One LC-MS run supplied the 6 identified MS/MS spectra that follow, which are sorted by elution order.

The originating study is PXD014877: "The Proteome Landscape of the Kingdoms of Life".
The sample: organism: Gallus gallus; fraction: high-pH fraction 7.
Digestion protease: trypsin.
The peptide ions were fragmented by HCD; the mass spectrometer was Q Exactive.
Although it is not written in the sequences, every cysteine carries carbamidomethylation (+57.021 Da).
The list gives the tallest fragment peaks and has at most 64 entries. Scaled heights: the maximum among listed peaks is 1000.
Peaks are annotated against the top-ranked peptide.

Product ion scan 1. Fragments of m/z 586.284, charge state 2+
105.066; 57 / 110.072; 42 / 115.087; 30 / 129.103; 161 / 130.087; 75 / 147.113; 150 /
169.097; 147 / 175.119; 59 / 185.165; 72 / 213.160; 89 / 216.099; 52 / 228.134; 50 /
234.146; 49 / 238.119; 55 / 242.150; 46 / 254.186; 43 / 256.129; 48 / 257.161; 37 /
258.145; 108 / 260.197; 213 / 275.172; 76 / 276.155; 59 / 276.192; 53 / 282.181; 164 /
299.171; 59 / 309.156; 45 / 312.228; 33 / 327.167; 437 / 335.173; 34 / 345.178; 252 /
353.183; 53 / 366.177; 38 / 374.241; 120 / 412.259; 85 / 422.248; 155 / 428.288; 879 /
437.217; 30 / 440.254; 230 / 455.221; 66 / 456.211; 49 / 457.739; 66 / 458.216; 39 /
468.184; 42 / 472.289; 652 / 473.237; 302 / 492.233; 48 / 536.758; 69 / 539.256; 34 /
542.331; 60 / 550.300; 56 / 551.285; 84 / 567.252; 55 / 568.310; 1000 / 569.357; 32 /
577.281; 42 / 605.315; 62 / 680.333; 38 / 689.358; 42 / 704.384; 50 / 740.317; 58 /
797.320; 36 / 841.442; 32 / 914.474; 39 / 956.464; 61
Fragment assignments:
147.113 → y1 +K
276.155 → y2 +E
492.233 → y4 +SE
605.315 → y5 +L
704.384 → y6 +V
841.442 → y7 +H
956.464 → y8 +D
216.099 → b2 +SQ
468.184 → b4 +DH
567.252 → b5 +V
680.333 → b6 +L
129.103 → y1-H2O
130.087 → y1-NH3
258.145 → y2-H2O
539.256 → a5
577.281 → parent-H2O²⁺
110.072 → imm. H
Ranked matches:
* SQDHVLSEEK	90%

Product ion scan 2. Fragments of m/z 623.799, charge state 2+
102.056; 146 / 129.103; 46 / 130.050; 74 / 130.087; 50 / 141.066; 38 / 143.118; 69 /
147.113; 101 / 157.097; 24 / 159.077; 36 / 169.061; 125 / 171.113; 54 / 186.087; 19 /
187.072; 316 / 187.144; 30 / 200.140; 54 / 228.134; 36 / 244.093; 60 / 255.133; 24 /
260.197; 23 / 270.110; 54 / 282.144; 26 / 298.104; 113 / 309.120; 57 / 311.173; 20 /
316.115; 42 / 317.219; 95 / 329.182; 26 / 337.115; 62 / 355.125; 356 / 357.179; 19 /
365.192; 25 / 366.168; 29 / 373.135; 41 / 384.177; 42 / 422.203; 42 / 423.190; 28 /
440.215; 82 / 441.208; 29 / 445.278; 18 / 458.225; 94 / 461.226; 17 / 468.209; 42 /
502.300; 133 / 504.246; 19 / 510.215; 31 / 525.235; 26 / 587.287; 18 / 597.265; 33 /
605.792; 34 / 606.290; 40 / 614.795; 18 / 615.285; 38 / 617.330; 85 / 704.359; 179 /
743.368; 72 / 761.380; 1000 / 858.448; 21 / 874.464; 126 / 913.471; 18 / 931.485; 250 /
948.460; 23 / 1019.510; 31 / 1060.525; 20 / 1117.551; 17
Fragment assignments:
147.113 → y1 +K
260.197 → y2 +I
317.219 → y3 +G
445.278 → y4 +Q
502.300 → y5 +G
617.330 → y6 +D
704.359 → y7 +S
761.380 → y8 +G
874.464 → y9 +L
931.485 → y10 +G
1060.525 → y11 +E
1117.551 → y12 +G
187.072 → b2 +EG
316.115 → b3 +E
373.135 → b4 +G
129.103 → y1-H2O
130.087 → y1-NH3
743.368 → y8-H2O
913.471 → y10-H2O
169.061 → b2-H2O
298.104 → b3-H2O
355.125 → b4-H2O
468.209 → b5-H2O
525.235 → b6-H2O
102.056 → a1
159.077 → a2
614.795 → parent-H2O²⁺
615.285 → parent-NH3²⁺
143.118 → GL-CO internal
171.113 → GL internal
186.087 → GQ internal
228.134 → GLG internal
244.093 → GEG internal
357.179 → GEGL internal
Ranked matches:
* EGEGLGSDGQGIK	99%

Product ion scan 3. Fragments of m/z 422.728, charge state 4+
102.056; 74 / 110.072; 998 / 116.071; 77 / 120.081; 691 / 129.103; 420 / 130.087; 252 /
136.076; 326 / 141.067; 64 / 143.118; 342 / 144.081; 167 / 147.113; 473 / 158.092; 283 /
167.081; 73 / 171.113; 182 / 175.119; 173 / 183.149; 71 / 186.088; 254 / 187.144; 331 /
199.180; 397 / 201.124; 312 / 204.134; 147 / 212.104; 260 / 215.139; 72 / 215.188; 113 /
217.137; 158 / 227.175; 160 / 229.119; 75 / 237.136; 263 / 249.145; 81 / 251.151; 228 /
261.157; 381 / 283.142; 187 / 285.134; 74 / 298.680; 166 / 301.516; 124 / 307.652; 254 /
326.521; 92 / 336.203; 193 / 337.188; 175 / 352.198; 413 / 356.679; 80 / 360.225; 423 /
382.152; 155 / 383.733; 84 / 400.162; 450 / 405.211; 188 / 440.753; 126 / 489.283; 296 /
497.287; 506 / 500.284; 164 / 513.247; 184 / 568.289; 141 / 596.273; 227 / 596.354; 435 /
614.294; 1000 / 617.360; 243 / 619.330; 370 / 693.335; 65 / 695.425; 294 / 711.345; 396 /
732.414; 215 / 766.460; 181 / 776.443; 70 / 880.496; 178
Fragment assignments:
147.113 → y1 +K
204.134 → y2 +G
261.157 → y3 +G
360.225 → y4 +V
497.287 → y5 +H
249.145 → y5²⁺
596.354 → y6 +V
298.680 → y6²⁺
695.425 → y7 +V
766.460 → y8 +A
383.733 → y8²⁺
880.496 → y9 +N
440.753 → y9²⁺
489.283 → y10²⁺ +P
326.521 → y10³⁺
215.139 → b2 +TL
352.198 → b3 +H
614.294 → b5 +FD
307.652 → b5²⁺
711.345 → b6 +P
129.103 → y1-H2O
130.087 → y1-NH3
693.335 → b6-H2O
187.144 → a2
143.118 → AV-CO internal
158.092 → NA-CO internal
171.113 → AV internal
186.088 → NA internal
212.104 → PN internal
237.136 → VH internal
251.151 → LH internal
283.142 → PNA internal
285.134 → HF internal
336.203 → VVH internal
400.162 → HFD internal
513.247 → LHFD internal
110.072 → imm. H
120.081 → imm. F
Ranked matches:
* TLHFDPPNAVVHVGGK	99%

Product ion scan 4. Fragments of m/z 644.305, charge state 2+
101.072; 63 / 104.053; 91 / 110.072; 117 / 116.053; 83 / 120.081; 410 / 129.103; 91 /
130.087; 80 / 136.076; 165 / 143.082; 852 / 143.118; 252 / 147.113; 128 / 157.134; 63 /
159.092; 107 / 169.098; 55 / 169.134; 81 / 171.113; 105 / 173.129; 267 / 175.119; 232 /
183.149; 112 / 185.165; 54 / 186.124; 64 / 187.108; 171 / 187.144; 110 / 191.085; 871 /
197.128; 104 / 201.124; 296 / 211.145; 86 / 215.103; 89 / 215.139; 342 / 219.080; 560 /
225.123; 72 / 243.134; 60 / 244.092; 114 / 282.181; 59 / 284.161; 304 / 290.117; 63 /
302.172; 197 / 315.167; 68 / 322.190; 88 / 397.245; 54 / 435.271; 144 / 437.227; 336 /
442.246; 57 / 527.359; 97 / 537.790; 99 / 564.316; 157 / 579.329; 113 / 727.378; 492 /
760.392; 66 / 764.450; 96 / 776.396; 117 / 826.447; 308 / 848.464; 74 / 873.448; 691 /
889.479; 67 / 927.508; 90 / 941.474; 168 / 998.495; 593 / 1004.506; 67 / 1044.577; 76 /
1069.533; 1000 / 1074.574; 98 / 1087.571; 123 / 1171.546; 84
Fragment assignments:
175.119 → y1 +R
322.190 → y2 +F
435.271 → y3 +I
564.316 → y4 +E
727.378 → y5 +Y
826.447 → y6 +V
941.474 → y7 +D
998.495 → y8 +G
1069.533 → y9 +A
219.080 → b2 +SM
290.117 → b3 +A
191.085 → a2
187.108 → DV-CO internal
215.103 → DV internal
215.139 → EI-CO internal
225.123 → EI-H2O internal
243.134 → EI internal
244.092 → AGD internal
104.053 → imm. M
120.081 → imm. F
136.076 → imm. Y
Ranked matches:
* SMAGDVYEIFR	99%

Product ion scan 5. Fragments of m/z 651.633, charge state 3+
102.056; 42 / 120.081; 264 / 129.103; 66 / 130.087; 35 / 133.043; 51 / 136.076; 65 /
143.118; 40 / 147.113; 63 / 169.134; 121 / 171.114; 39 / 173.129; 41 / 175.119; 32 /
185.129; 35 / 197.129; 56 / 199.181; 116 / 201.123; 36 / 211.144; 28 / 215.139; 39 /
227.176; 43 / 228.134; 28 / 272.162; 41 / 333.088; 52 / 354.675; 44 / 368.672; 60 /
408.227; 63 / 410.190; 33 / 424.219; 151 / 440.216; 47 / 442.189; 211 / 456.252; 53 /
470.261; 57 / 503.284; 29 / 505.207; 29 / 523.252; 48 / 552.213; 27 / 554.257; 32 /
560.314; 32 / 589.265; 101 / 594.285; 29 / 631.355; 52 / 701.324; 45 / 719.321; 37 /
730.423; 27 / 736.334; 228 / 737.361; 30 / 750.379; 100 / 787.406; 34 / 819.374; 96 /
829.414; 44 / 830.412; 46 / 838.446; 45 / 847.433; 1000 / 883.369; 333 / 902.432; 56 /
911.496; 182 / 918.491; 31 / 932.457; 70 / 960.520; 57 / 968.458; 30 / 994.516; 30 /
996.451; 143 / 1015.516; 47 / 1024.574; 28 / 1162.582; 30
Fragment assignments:
147.113 → y1 +K
503.284 → y4 +DIQ
787.406 → y6 +FH
902.432 → y7 +D
1015.516 → y8 +L
1162.582 → y9 +F
171.114 → b2 +LG
129.103 → y1-H2O
130.087 → y1-NH3
883.369 → y14-NH3²⁺
143.118 → a2
120.081 → imm. F
133.043 → imm. C(cam)
Ranked matches:
* LGCDVDMFLDFHDIQK	90%

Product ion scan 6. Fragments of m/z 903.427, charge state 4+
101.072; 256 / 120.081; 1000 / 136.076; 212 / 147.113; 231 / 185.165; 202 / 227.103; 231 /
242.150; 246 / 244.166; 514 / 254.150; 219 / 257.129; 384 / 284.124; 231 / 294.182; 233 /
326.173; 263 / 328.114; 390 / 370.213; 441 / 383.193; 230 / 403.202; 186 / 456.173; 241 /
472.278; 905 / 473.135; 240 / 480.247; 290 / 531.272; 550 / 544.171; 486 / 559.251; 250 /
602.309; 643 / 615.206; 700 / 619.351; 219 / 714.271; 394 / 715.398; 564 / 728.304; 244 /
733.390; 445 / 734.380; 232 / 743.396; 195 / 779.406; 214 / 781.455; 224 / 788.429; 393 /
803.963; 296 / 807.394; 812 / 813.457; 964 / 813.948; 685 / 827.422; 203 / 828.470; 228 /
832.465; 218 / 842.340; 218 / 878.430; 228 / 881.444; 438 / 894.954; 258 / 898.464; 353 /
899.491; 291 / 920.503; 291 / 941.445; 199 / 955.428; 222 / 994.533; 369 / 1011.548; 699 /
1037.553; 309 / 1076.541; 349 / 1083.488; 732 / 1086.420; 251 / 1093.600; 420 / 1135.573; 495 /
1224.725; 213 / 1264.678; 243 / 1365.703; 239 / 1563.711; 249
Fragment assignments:
147.113 → y1 +K
472.278 → y4 +PVE
619.351 → y5 +F
733.390 → y6 +N
832.465 → y7 +V
1076.541 → y9 +DE
827.422 → b7
898.464 → b8 +A
1011.548 → b9 +L
807.394 → b14²⁺
185.165 → a2
284.124 → PEG internal
326.173 → LPD internal
328.114 → PDD internal
456.173 → PDDQ internal
559.251 → PEGFQ internal
101.072 → imm. Q
120.081 → imm. F
Ranked matches:
* VLGFCHLALPDDQFPEGFQFDTDEVNFPVEK	90%